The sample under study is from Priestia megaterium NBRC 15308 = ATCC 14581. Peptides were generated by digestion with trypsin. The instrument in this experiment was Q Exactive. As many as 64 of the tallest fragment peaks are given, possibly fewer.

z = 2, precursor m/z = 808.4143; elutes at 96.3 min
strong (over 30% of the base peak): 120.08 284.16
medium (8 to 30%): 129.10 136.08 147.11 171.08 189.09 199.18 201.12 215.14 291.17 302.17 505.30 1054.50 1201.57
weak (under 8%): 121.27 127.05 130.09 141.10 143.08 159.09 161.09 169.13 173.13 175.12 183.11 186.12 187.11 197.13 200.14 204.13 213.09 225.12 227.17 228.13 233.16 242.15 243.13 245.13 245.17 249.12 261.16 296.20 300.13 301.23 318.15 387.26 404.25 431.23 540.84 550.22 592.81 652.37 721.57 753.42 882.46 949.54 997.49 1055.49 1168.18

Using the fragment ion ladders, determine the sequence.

The precursor's neutral mass is 1614.814 Da, given m/z 808.4143 and charge 2+.

From a start of water plus a proton (19.018), the y ions read from the C-terminal end:
y1 147.11: +128.09 = K
y2 204.13: +57.02 = G
y3 291.17: +87.04 = S
y4 404.25: +113.08 = L/I
y5 505.30: +101.05 = T
y6 652.37: +147.07 = F
y7 753.42: +101.05 = T
y8 882.46: +129.04 = E
y9 997.49: +115.03 = D
y10 1054.50: +57.01 = G
y11 1201.57: +147.07 = F
The gap from the last y ion to the whole peptide (MH+) is 414.25, which corresponds to residues left unassigned

Reading the b ions from the N-terminus, with a proton (1.007) as the start:
b2 189.09: +188.08 = perhaps S + T (order unknown)
b3 302.17: +113.08 = L/I

Between the cleavages of b 302.17 and y 1201.57, by the precursor mass: 113.09 = L/I

Partial sequence: {188.08}LLFGDETFTLSGK. Each L may be isoleucine.

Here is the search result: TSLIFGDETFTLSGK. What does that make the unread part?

188.08 Da is TS, whose residues add up to 188.080.
Whole peptide: calculated 1614.814 Da, measured 1614.814.

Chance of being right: 99%
Peak identities: y(1) = 147.11 | y(2) = 204.13 | y(3) = 291.17 | y(4) = 404.25 | y(5) = 505.30 | y(6) = 652.37 | y(7) = 753.42 | y(8) = 882.46 | y(9) = 997.49 | y(10) = 1054.50 | y(11) = 1201.57 | b(2) = 189.09 | b(3) = 302.17 | y(1)-H2O = 129.10 | y(1)-NH3 = 130.09 | y(2)-H2O = 186.12 | y(2)-NH3 = 187.11 | b(2)-H2O = 171.08 | b(3)-H2O = 284.16 | a(2) = 161.09 | int. SL-CO = 173.13 | int. SL-H2O = 183.11 | int. TL-H2O = 197.13 | int. LI-CO = 199.18 | int. SL = 201.12 | int. TL = 215.14 | int. LI = 227.17 | int. IF-CO = 233.16 | int. TF = 249.12 | int. IF = 261.16 | F immonium = 120.08